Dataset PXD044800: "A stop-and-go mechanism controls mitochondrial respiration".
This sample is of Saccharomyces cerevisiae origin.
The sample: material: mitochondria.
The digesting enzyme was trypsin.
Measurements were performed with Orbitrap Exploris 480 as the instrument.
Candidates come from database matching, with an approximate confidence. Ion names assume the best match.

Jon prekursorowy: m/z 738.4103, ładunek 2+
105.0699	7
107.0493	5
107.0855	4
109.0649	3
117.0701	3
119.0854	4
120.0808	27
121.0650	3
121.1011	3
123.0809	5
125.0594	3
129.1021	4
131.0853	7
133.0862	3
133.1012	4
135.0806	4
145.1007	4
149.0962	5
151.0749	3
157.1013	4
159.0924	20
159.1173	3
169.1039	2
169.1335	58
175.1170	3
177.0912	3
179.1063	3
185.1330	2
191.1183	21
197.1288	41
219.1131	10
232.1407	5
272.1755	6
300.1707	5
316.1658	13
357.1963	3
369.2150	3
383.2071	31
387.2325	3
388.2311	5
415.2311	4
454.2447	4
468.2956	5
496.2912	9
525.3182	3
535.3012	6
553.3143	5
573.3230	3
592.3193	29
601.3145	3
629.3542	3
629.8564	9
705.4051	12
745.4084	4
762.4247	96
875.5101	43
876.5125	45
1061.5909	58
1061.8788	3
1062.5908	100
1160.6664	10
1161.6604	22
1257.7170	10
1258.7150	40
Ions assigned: 175.1170 (y(1) +R) | 232.1407 (y(2) +G) | 388.2311 (y(4) +GV) | 535.3012 (y(5) +F) | 592.3193 (y(6) +G) | 705.4051 (y(7) +I) | 762.4247 (y(8) +G) | 875.5101 (y(9) +L) | 1061.5909 (y(10) +W) | 1160.6664 (y(11) +V) | 1257.7170 (y(12) +P) | 629.3542 (y(12)²⁺) | 219.1131 (b(2) +AF) | 316.1658 (b(3) +P) | 415.2311 (b(4) +V) | 601.3145 (b(5) +W) | 745.4084 (y(8)-NH3) | 191.1183 (a(2)) | 573.3230 (a(5)) | 169.1335 (internal-PV-CO) | 197.1288 (internal-PV) | 272.1755 (internal-WL-CO) | 300.1707 (internal-WL) | 383.2071 (internal-PVW) | 496.2912 (internal-PVWL) | 553.3143 (internal-PVWLG) | 120.0808 (imm. F) | 159.0924 (imm. W) | 876.5125 (y(9) iso1)
Proposed peptide: AFPVWLGIGFGVGR [99%]
PTMs: none
Formula: C73H106N18O15
Bond coverage: 11 of 13
Precursor neutral mass: 1474.806 Da